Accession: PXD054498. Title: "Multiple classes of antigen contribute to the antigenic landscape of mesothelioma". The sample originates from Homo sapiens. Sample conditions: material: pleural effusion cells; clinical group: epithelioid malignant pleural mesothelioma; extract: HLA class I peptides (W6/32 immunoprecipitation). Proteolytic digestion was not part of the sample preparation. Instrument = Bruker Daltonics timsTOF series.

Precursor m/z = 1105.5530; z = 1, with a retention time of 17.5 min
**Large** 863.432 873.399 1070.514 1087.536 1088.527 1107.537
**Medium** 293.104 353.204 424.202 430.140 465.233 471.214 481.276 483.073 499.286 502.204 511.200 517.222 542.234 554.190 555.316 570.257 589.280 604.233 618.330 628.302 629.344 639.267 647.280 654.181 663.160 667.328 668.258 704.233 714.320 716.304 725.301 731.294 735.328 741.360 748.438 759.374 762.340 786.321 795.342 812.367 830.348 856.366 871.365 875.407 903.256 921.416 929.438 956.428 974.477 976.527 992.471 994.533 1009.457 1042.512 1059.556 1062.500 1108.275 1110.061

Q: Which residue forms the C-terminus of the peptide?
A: L/I = leucine or isoleucine.

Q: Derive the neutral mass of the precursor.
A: 1104.546 Da; that is (m/z − 1.00728) times 1.

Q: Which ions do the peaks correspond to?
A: b4-H2O = 481.276, b4 = 499.286, y5-H2O = 589.280, y6 = 735.328, b6-H2O = 741.360, b6 = 759.374, b7-NH3 = 856.366, y7 = 863.432, b7 = 873.399, b8-H2O = 956.428, b8 = 974.477, y8 = 976.527, precursor-H2O = 1087.536, precursor-NH3 = 1088.527

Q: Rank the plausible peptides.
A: EIKQEMNTL
Match confidence: confident, 99%

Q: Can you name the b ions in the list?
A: b4, b6, b7 and b8.